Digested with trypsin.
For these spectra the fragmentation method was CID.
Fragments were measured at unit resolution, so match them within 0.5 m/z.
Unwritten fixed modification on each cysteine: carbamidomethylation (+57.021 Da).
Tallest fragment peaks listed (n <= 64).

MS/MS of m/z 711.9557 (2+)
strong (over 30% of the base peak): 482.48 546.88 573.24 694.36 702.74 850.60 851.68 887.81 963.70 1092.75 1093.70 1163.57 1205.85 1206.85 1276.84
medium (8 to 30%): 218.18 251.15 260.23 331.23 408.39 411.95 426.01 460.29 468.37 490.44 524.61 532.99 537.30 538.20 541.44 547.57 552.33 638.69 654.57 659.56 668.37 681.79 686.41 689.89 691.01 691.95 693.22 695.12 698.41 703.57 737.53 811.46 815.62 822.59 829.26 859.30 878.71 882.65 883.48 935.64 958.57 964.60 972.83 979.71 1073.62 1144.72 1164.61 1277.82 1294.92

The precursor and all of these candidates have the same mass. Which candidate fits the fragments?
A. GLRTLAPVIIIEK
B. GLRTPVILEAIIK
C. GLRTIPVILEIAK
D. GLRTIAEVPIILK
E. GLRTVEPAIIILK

C: GLRTIPVILEIAK. Matches among the b and y ions: 5 for A, 11 for B, 17 for C, 7 for D and 4 for E.

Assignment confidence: very strong
Assigned peaks:
* 218.18 = y2
* 331.23 = y3
* 460.29 = y4
* 573.24 = y5
* 686.41 = y6
* 882.65 = y8
* 541.44 = b5
* 737.53 = b7
* 850.60 = b8
* 426.01 = b8^2
* 963.70 = b9
* 482.48 = b9^2
* 1092.75 = b10
* 546.88 = b10^2
* 1205.85 = b11
* 1276.84 = b12
* 822.59 = a8
* 702.74 = precursor-H2O^2
* 851.68 = b8 iso1
* 883.48 = y8 iso1
* 964.60 = b9 iso1
* 1093.70 = b10 iso1
* 1206.85 = b11 iso1
* 1277.82 = b12 iso1